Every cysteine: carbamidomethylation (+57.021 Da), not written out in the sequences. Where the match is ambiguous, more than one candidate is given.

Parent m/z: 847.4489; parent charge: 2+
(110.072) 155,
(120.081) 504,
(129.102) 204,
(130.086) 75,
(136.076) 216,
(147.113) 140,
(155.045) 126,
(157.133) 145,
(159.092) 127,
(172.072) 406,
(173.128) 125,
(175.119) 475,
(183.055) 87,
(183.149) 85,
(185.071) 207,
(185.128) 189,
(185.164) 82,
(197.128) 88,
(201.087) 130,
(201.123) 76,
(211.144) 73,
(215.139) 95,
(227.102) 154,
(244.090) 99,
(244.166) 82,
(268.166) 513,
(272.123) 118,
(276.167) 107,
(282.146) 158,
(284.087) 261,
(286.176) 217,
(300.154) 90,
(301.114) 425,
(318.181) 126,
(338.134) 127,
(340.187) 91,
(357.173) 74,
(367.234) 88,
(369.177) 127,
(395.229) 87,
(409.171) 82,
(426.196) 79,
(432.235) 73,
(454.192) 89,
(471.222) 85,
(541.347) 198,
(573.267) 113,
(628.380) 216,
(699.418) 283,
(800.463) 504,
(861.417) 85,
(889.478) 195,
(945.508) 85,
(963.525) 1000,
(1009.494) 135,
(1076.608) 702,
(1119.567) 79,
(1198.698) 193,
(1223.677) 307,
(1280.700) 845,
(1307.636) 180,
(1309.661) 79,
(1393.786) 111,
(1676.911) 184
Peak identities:
y1 175.12
y5 541.35
y6 628.38
y7 699.42
y8 800.46
y9 963.53
y10 1076.61
y11 1223.68
y12 1280.70
y13 1393.79
b2 172.07
b3 301.11
b5 471.22
b13 1307.64
y9-H2O 945.51
b2-NH3 155.05
b3-NH3 284.09
b5-NH3 454.19
int(PL-CO) 183.15
int(PL) 211.14
int(GPL) 268.17
int(ELG-H2O) 282.15
int(ELG) 300.15
int(LGF) 318.18
int(GPLV) 367.23
immonium F 120.08
immonium Y 136.08
Sequence: GNELGFLYTASGPLVR
Assignment confidence: 0.99
Mods: none; Molecular formula: C77H120N20O23; Share of listed intensity explained: 64%; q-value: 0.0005; Observed mass: 1692.883 Da; Order taken from the database: G1-N2, G12-P13, L14-V15

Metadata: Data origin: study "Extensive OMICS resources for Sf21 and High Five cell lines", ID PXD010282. Species in the dataset: Spodoptera frugiperda and Trichoplusia ni. Sample details: strain: Sf21; material: cells; extract: tryptic peptides, high pH reversed-phase prefractionated; method: MaxQuant Andromeda peak list, HCD FTMS. Protease used: trypsin. Fragment m/z values are singly charged equivalents where a charge could be assigned, and as recorded otherwise.